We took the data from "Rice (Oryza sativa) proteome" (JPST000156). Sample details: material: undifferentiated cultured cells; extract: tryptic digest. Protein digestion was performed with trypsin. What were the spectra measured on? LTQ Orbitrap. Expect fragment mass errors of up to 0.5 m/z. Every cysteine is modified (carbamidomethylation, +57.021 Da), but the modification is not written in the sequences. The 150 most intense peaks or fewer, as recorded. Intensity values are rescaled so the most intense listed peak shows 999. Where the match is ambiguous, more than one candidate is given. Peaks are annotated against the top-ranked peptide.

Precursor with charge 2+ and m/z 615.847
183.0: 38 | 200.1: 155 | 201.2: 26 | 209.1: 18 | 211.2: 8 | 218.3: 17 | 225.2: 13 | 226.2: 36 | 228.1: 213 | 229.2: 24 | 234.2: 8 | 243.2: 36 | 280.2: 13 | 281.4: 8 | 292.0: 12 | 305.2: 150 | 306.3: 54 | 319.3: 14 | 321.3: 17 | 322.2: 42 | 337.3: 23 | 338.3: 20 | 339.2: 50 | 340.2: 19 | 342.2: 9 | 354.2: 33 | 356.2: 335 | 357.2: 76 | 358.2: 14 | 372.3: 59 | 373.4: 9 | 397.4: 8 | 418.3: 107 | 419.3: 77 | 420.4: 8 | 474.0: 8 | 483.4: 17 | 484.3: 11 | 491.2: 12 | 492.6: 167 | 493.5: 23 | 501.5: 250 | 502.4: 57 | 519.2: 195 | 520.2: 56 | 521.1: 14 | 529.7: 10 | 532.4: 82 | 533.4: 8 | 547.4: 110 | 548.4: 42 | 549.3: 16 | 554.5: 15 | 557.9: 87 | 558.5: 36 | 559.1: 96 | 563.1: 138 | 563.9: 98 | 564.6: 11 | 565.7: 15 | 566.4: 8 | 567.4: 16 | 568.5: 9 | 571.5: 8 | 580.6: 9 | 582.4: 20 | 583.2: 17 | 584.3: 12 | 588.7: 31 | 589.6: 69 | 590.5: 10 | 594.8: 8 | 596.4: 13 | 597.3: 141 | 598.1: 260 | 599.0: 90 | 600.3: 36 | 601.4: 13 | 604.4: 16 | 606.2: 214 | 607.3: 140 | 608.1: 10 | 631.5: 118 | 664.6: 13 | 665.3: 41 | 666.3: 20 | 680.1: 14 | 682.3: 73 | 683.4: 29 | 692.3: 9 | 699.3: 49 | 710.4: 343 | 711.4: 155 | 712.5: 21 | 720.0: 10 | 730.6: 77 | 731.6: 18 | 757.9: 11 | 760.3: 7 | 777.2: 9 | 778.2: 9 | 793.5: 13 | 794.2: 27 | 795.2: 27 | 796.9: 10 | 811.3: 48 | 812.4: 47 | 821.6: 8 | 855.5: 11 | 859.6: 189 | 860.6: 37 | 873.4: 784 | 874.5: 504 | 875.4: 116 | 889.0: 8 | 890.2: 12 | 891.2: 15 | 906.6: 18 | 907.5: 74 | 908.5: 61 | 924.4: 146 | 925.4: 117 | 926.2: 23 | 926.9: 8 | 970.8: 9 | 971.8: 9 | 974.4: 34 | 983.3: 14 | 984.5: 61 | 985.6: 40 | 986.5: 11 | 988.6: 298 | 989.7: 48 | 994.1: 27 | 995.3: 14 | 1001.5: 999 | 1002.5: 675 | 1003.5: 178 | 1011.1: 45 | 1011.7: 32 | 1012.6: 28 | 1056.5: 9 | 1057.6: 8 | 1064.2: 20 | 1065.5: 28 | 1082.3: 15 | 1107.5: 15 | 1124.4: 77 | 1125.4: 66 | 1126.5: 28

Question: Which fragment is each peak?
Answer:
mz,ion
532.4,y4
631.5,y5 +V
730.6,y6 +V
859.6,y7 +E
988.6,y8 +E
559.1,y9++ +K
243.2,b2 +NK
372.3,b3 +E
501.5,b4 +E
600.3,b5 +V
699.3,b6 +V
226.2,b2-NH3
354.2,b3-H2O
907.5,b8-H2O
373.4,b3 isotope
502.4,b4 isotope
533.4,y4 isotope
601.4,b5 isotope
731.6,y6 isotope
860.6,y7 isotope
989.7,y8 isotope

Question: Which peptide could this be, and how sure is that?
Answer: NKEEVVLLMR, probability 99%